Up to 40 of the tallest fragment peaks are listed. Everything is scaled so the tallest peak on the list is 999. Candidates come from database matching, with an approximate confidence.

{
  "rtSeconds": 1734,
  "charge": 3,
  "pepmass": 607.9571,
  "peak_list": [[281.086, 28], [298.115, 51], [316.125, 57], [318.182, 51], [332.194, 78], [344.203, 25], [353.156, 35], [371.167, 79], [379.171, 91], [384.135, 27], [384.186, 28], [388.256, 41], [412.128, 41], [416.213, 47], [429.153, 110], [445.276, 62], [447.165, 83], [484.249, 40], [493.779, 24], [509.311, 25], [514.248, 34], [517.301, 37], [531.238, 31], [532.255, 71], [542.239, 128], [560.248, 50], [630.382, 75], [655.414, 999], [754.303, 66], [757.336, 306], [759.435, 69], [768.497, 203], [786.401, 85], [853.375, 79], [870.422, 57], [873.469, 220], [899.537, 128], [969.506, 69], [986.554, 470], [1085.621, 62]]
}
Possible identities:
1. YGGEEFAVVLPEDGPDK (prob. 90%)
Modified residues: none
Theoretical neutral mass: 1820.8469 Da
Mass error: +1.4 ppm
Explained intensity: 16%
Bond coverage: 6 of 16
Precursor neutral mass: 1820.849 Da
Order not fixed by the main ion series: Y1-A7, P11-E12, G14-K17
Fragment assignments: 379.171 = y7++, 416.213 = y4+, 531.238 = y5+, 754.303 = b7+, 757.336 = y7+, 853.375 = b8+, 870.422 = y8+

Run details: Species of origin: Myxococcus xanthus DK 1622. Conditions of this sample: strain: DK1622 background; material: cells. Proteins were cut into peptides with trypsin. Acquired on Orbitrap Exploris 480 with HCD.